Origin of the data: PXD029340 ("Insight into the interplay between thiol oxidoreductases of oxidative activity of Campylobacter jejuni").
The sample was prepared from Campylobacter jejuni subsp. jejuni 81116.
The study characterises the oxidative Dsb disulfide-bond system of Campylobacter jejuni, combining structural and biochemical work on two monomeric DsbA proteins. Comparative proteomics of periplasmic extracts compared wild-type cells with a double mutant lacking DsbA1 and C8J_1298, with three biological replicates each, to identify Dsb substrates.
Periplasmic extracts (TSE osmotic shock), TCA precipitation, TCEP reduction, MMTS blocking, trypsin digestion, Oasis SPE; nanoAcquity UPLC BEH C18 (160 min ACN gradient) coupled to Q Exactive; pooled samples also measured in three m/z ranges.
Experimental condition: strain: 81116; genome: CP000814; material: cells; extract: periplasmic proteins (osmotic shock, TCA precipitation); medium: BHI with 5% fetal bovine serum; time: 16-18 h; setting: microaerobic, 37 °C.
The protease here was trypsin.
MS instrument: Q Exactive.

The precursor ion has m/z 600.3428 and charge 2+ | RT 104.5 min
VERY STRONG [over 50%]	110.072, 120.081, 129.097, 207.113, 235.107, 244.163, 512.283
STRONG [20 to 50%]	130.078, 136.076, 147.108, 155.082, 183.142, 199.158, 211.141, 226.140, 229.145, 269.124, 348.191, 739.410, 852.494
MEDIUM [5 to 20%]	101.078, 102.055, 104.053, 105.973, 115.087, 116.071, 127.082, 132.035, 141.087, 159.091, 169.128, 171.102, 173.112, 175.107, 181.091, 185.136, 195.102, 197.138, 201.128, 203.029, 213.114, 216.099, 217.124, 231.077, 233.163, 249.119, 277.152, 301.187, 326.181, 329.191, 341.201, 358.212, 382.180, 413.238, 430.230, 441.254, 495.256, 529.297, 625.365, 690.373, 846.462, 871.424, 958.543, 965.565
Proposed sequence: SFIINLPGNPK - 0.99
Monoisotopic mass: 1198.6710 Da
Error: +0.0 ppm
Explained intensity: 41%
Bond coverage: 7 of 10
Order taken from the database: S1-F2, P7-G8, P10-K11
Peak labels: 120.081 (Imm-F), 207.113 (a2), 235.107 (b2), 244.163 (y2), 269.124 (internal-PGN), 348.191 (b3), 358.212 (y3), 495.256 (y5-NH3), 512.283 (y5), 625.365 (y6), 739.410 (y7), 852.494 (y8), 965.565 (y9)